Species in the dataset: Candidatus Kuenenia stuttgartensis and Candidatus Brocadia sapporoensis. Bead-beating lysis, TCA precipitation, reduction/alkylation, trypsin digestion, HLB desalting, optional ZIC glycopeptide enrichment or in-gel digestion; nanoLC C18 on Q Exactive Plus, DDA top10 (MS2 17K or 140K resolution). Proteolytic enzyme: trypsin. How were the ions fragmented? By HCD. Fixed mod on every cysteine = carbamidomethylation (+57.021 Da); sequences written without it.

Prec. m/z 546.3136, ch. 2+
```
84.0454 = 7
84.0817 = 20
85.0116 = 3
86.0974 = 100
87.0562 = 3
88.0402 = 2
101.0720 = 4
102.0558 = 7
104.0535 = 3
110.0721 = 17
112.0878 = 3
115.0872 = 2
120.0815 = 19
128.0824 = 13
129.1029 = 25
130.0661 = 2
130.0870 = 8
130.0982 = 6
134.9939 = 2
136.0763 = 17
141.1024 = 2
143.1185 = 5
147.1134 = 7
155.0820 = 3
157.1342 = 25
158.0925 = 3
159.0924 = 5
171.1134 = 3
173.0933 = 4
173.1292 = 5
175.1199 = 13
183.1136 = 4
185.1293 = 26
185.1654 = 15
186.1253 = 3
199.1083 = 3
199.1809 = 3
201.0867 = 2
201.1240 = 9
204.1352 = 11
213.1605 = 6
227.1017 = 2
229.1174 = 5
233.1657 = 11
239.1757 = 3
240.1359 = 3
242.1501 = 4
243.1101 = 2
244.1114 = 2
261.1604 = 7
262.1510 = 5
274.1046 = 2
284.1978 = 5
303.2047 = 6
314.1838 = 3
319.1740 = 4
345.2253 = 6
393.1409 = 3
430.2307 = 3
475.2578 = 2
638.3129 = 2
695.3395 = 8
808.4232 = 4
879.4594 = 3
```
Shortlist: {"ALVIGYGDVGK": 0.99}
PTMs: none | Chemical formula: C50H82N12O15 | Calculated monoisotopic mass: 1090.6023 Da | Error: +9.5 ppm | Share of listed intensity explained: 59% | Neutral mass: 1090.613 Da | Order not shown by the fragments: A1-L2, G7-D8
Explained peaks: 147.11 = y1+, 204.14 = y2+, 303.20 = y3+, 475.26 = y5+, 638.31 = y6+, 695.34 = y7+, 808.42 = y8+, 185.13 = b2+, 284.20 = b3+, 129.10 = y1-H2O+, 130.09 = y1-NH3+, 186.13 = y2-H2O+, 157.13 = a2+, 143.12 = int. IG-CO, 171.11 = int. IG, 185.17 = int. LV-CO, 213.16 = int. LV, 393.14 = int. GYGD, 84.08 = immonium K-NH3, 86.10 = immonium L/I, 88.04 = immonium D, 136.08 = immonium Y